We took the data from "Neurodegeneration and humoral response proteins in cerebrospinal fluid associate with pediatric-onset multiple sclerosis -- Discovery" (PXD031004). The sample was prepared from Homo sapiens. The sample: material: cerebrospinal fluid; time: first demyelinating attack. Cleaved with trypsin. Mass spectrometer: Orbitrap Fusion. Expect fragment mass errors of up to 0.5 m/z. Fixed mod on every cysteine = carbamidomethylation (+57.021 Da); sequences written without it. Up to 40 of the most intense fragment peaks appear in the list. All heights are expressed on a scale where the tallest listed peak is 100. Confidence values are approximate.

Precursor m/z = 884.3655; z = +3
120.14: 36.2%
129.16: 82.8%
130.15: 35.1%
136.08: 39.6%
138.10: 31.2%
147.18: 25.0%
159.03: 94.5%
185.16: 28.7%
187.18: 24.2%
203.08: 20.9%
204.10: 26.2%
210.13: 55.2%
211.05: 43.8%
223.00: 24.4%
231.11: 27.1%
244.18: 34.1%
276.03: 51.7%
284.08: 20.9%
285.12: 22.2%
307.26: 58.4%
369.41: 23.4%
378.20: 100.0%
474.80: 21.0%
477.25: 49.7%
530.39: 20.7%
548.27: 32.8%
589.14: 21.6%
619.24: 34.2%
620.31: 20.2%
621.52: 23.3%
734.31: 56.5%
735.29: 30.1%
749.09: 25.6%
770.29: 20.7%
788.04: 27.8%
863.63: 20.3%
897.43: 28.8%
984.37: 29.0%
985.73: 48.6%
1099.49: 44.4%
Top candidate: FQGEWGTICDDGWDSYDAAVACK
Match confidence: almost certain
Alternatives: none found
Molecular formula: C115H159N29O40S2 | Theoretical neutral mass: 2650.0741 Da | Explained intensity: 54% | Backbone bonds with an ion: 11 of 22 | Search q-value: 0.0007 | Neutral mass: 2650.075 Da
Matched peaks: 147.18 [y1], 307.26 [y2], 378.20 [y3], 477.25 [y4], 548.27 [y5], 619.24 [y6], 734.31 [y7], 897.43 [y8], 984.37 [y9], 1099.49 [y10], 276.03 [b2], 129.16 [y1-H2O], 120.14 [immonium F], 136.08 [immonium Y], 159.03 [immonium W], 735.29 [y7 isotope]